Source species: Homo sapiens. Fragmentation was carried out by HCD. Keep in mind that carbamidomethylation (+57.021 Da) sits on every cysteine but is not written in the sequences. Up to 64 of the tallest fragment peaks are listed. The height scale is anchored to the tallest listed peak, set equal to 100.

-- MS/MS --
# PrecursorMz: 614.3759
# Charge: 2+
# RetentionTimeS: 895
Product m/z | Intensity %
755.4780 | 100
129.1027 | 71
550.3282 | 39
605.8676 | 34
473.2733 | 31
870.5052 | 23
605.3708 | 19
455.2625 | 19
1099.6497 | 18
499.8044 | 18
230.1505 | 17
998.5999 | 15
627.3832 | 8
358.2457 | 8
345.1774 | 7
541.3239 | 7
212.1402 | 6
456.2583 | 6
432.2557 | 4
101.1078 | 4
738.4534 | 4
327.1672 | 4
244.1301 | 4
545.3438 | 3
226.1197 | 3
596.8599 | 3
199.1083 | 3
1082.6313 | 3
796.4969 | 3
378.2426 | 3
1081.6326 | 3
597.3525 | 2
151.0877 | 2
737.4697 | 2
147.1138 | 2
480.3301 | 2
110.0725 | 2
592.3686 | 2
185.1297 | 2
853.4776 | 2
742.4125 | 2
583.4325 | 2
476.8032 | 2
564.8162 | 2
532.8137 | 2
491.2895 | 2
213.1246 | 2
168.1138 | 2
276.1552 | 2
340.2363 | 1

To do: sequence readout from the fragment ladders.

The precursor at m/z 614.3759 with charge 2+ has a neutral mass of 1226.737 Da.

From a start of water plus a proton (19.018), the y ions read from the C-terminal end:
y1 147.1138: +128.0960 = K
y2 276.1552: +129.0414 = E
y3 432.2557: +156.1005 = R
y4 545.3438: +113.0881 = L/I
y6 755.4780: +210.1342 = a mass that would fit L/I + P
y7 870.5052: +115.0272 = D
y8 998.5999: +128.0947 = K
y9 1099.6497: +101.0498 = T
Between the last y ion and the whole peptide (MH+): 128.09 = K

b series, N-terminal residue first, counted from a proton (1.007):
b2 230.1505: +229.1432 = a mass that would fit K + T
b3 358.2457: +128.0952 = K
b4 473.2733: +115.0276 = D
b? 796.4969: +323.2236 = an unresolved gap
b? 1081.6326: +285.1357 = a mass that would fit E + R, or V + W
Interval from the last b ion to the full peptide (MH+ less H2O): 128.10 = K

Partial sequence: KTKD<210.1342>LREK. Mass does not tell L from I, so L stands for either.

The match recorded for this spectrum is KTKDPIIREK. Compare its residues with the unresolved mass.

PI accounts for the 210.1342 gap (calc. 210.137).
Peptide mass: 1226.735 Da (calculated).

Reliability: 99%
What each peak is: 755.4780 is y_6, 129.1027 is y_1-H2O, 550.3282 is y_9^2, 605.8676 is precursor-NH3^2, 473.2733 is b_4, 870.5052 is y_7, 605.3708 is precursor-H2O^2, 455.2625 is b_4-H2O, 1099.6497 is y_9, 499.8044 is y_8^2, 230.1505 is b_2, 998.5999 is y_8, 358.2457 is b_3, 345.1774 is internal TKD, 541.3239 is b_9^2, 212.1402 is b_2-H2O, 432.2557 is y_3, 101.1078 is a_1, 738.4534 is y_6-NH3, 327.1672 is internal TKD-H2O, 244.1301 is internal KD, 545.3438 is y_4, 1082.6313 is y_9-NH3, 796.4969 is b_7, 378.2426 is y_6^2, 1081.6326 is b_9, 737.4697 is y_6-H2O, 147.1138 is y_1, 480.3301 is internal PIIR, 853.4776 is y_7-NH3, 476.8032 is b_8^2, 532.8137 is b_9-NH3^2, 491.2895 is y_8-NH3^2, 213.1246 is b_2-NH3, 276.1552 is y_2, 340.2363 is b_3-H2O